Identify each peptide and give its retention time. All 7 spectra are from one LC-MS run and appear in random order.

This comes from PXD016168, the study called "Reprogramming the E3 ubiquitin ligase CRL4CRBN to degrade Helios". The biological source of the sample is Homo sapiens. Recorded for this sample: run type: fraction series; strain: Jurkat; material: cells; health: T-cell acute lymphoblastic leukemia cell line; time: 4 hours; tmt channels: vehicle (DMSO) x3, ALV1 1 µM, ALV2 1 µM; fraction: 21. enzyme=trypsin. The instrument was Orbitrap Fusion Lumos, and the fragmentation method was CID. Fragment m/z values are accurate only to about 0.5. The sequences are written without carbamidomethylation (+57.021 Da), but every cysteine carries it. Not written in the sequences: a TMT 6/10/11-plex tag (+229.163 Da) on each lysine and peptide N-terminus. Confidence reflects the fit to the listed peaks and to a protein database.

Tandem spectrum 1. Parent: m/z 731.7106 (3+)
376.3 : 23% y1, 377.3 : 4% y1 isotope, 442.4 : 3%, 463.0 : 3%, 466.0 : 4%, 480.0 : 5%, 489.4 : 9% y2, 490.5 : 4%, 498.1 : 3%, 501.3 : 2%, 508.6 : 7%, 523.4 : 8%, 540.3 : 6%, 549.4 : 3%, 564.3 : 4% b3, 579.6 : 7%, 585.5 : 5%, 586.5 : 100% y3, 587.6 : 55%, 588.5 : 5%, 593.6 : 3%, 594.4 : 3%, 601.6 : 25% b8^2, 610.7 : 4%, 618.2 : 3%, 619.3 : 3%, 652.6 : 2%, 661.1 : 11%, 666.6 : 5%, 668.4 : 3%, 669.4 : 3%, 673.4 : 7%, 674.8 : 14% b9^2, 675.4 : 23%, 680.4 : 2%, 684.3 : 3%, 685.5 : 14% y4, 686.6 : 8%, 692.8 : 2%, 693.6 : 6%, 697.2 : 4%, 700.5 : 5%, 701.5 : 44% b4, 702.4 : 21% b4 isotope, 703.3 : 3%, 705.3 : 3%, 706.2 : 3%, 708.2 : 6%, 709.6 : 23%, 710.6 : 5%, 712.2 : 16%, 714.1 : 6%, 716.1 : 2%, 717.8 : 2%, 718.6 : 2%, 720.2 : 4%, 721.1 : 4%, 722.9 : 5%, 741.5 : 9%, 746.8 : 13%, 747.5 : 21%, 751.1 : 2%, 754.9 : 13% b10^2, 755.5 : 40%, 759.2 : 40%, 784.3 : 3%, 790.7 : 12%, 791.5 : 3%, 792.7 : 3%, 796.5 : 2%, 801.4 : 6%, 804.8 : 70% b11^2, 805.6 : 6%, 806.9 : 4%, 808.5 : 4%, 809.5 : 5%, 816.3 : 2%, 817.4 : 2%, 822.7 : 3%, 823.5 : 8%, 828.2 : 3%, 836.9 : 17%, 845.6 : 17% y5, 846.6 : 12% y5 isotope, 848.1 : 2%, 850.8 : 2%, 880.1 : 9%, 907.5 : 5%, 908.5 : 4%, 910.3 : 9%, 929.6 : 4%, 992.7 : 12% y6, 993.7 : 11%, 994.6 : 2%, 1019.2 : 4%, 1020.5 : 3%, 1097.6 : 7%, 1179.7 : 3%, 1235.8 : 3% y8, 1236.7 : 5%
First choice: GYNHPCGWFCVPLK
Posterior probability: 99%
RT (min): 155.6

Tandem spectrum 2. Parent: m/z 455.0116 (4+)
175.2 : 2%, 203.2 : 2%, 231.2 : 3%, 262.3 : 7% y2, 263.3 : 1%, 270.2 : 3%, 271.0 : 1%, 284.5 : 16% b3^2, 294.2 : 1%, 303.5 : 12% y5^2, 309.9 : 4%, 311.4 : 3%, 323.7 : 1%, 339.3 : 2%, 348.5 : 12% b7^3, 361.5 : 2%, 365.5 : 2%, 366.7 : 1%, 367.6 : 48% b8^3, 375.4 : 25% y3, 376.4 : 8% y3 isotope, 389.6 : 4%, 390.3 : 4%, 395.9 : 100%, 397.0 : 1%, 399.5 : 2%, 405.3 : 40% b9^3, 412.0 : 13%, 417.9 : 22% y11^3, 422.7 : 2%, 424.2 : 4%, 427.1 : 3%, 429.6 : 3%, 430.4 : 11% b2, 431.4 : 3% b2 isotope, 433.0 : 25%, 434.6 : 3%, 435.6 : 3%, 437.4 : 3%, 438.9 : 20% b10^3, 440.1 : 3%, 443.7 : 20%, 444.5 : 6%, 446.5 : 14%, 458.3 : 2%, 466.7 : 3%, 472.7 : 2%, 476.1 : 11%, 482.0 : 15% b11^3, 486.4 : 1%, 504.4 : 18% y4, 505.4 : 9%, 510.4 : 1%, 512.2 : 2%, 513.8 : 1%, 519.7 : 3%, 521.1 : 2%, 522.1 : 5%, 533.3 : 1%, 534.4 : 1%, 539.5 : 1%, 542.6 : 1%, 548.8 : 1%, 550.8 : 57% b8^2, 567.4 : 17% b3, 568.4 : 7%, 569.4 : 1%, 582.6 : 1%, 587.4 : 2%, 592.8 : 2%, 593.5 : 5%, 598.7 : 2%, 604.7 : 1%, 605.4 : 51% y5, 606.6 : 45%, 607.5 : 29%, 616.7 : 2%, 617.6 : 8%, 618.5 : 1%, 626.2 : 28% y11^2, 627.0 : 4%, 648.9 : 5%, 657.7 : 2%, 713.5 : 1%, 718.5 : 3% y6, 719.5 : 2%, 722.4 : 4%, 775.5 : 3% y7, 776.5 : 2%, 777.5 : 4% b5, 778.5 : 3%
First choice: SLHPIHQGITELSR
Posterior probability: 99%
RT (min): 50.0

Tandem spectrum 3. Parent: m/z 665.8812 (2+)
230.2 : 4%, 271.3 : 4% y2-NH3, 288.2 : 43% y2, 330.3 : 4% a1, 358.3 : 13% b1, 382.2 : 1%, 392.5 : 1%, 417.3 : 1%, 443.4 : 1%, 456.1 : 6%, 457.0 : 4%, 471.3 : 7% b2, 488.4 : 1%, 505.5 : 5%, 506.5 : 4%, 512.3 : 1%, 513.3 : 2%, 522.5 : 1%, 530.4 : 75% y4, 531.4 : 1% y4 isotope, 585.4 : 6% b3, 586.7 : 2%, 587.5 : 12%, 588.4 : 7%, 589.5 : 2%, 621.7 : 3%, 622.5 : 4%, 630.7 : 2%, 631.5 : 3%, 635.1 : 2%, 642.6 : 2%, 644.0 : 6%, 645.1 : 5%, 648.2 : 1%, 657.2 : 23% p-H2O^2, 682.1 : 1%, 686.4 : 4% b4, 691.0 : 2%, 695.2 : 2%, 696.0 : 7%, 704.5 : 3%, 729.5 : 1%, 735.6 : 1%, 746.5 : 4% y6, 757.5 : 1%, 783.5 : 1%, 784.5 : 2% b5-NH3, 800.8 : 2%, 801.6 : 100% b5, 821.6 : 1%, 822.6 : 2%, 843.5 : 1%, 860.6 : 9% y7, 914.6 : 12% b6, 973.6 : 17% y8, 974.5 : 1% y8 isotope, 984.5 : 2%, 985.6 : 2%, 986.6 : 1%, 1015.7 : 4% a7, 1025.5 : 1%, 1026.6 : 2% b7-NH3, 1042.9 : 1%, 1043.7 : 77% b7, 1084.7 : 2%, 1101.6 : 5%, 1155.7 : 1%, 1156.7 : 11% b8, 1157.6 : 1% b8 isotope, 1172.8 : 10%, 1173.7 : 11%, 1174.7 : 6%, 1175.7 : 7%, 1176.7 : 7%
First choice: QLNTDLELR
Posterior probability: 99%
RT (min): 75.0

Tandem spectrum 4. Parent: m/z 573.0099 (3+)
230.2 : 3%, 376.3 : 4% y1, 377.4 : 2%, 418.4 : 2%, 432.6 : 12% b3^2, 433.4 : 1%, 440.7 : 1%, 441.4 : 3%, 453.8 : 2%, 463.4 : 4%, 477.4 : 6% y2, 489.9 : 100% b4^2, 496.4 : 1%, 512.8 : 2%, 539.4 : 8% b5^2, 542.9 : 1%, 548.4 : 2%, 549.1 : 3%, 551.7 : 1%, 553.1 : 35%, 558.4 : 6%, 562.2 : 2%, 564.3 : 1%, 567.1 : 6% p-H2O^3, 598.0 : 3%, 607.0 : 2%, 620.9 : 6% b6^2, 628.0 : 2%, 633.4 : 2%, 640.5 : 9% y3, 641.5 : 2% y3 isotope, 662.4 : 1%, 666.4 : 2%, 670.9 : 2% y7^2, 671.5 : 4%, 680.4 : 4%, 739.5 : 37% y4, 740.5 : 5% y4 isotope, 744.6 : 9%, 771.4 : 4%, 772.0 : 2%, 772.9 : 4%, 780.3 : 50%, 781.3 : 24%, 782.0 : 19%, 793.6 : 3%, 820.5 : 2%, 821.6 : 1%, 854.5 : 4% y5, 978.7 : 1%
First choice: FKEDVYTK
Posterior probability: 99%
RT (min): 68.9

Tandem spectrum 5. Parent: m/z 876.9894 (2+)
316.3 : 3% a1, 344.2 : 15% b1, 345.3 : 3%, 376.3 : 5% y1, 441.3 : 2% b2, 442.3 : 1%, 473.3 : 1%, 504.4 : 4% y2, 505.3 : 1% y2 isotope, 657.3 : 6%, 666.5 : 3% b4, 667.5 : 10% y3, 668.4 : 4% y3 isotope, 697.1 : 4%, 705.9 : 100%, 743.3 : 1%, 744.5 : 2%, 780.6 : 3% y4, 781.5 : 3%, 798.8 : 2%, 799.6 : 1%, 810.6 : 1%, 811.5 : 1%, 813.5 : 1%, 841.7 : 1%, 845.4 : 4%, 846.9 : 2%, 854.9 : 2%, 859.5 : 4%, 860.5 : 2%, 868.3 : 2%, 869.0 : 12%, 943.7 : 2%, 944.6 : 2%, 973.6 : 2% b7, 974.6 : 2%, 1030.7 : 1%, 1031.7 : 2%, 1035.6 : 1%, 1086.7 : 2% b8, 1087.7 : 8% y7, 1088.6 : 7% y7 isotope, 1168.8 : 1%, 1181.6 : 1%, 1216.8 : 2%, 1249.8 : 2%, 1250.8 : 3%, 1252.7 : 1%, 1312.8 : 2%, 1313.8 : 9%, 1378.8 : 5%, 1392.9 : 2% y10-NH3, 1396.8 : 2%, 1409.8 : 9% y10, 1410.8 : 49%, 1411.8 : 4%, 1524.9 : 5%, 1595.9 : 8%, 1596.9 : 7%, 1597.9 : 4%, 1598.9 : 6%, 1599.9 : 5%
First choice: NPPQGSYIYQK
Posterior probability: 99%
RT (min): 63.2

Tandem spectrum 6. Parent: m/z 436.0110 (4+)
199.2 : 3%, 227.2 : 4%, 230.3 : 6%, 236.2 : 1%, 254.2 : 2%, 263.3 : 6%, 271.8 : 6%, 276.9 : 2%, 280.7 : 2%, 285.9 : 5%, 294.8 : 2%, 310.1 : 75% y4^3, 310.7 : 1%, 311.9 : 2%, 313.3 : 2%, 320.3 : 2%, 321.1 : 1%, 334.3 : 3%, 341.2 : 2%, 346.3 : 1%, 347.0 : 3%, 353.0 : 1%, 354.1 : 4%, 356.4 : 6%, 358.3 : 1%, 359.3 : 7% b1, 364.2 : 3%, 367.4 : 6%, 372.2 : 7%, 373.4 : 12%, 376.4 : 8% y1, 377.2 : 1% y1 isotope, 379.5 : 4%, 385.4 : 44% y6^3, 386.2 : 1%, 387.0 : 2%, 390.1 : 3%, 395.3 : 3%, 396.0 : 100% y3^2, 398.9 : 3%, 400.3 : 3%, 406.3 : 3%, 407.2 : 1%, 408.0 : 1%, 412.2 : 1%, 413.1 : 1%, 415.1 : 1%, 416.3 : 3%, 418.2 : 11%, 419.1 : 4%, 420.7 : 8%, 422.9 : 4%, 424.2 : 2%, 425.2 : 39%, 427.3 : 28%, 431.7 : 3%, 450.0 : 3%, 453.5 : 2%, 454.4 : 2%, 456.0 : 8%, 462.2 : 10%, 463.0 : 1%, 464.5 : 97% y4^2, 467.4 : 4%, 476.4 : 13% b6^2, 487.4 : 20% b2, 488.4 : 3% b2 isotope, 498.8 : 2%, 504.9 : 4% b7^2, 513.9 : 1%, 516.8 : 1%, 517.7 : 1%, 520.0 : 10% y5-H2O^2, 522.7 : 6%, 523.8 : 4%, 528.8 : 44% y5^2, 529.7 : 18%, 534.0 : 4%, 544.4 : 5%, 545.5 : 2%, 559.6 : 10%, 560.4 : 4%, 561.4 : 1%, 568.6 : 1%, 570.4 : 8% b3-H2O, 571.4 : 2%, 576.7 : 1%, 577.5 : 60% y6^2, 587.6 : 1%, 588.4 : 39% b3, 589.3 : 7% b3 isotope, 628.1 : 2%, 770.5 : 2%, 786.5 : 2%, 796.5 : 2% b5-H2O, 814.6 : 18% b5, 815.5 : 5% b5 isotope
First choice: EQTPEHGKK
Posterior probability: 99%
RT (min): 11.7

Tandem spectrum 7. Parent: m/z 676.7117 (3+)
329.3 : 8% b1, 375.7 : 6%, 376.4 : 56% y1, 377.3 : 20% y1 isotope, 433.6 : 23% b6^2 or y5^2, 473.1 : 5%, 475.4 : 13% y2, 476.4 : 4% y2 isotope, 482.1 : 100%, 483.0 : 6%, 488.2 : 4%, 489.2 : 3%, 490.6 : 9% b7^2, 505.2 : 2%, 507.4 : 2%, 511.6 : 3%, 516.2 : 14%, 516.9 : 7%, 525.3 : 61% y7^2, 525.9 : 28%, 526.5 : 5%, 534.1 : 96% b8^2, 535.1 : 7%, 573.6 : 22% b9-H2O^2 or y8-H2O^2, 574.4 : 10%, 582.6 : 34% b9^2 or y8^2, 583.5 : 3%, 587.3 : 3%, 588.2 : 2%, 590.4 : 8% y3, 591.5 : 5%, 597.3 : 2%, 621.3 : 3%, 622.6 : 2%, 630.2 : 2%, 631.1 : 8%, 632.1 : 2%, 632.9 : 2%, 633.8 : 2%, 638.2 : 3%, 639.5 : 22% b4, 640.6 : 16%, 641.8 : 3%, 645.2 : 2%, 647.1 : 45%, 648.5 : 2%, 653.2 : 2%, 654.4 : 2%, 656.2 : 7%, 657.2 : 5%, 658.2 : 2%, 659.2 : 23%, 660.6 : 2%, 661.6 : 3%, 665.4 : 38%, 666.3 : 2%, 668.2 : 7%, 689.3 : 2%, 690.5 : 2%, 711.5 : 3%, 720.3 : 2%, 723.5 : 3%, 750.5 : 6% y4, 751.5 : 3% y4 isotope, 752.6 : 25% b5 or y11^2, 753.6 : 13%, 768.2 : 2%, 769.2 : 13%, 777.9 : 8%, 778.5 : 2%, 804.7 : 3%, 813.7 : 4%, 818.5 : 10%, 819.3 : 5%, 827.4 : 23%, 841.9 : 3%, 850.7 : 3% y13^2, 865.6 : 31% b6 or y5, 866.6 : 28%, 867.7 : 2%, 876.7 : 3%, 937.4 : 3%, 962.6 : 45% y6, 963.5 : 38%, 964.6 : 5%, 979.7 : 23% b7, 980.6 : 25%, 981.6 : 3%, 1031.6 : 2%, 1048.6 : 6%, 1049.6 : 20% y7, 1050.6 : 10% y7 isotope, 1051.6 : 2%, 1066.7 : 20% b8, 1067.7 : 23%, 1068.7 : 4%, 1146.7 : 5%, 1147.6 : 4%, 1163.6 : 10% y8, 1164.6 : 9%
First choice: VPVNLLNSPDCDVK
Posterior probability: 99%
RT (min): 147.3